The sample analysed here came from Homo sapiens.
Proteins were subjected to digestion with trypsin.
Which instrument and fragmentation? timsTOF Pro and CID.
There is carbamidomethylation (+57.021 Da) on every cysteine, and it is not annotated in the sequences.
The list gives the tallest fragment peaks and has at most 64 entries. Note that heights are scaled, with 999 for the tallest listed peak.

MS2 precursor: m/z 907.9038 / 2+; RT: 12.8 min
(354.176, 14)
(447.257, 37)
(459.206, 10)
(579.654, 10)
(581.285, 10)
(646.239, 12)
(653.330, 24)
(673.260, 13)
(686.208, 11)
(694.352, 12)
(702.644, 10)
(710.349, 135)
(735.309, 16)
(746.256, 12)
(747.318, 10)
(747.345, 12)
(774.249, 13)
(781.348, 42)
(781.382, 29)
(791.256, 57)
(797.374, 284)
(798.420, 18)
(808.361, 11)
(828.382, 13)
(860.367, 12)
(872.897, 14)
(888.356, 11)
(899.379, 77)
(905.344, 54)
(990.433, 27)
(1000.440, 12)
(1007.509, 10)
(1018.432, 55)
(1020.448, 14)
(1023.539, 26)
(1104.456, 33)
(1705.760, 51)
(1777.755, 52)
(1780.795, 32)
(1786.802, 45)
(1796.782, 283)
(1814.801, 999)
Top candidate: SCPNCRRSSM(diox)KPGFV
Confidence: speculative, 30%
Also possible: nothing close
Precursor neutral mass: 1813.793 Da
Peak annotations:
(354.176, 14) <?>
(447.257, 37) <?>
(459.206, 10) <?>
(579.654, 10) <?>
(581.285, 10) <?>
(646.239, 12) <?>
(653.330, 24) <?>
(673.260, 13) <?>
(686.208, 11) <?>
(694.352, 12) <?>
(702.644, 10) <?>
(710.349, 135) <y6>
(735.309, 16) <?>
(746.256, 12) <?>
(747.318, 10) <b12^2>
(747.345, 12) <?>
(774.249, 13) <?>
(781.348, 42) <?>
(781.382, 29) <?>
(791.256, 57) <?>
(797.374, 284) <y7>
(798.420, 18) <?>
(808.361, 11) <?>
(828.382, 13) <?>
(860.367, 12) <?>
(872.897, 14) <?>
(888.356, 11) <?>
(899.379, 77) <p-NH3^2>
(905.344, 54) <?>
(990.433, 27) <a8>
(1000.440, 12) <b8-H2O>
(1007.509, 10) <?>
(1018.432, 55) <b8>
(1020.448, 14) <?>
(1023.539, 26) <?>
(1104.456, 33) <?>
(1705.760, 51) <?>
(1777.755, 52) <?>
(1780.795, 32) <?>
(1786.802, 45) <?>
(1796.782, 283) <?>
(1814.801, 999) <p>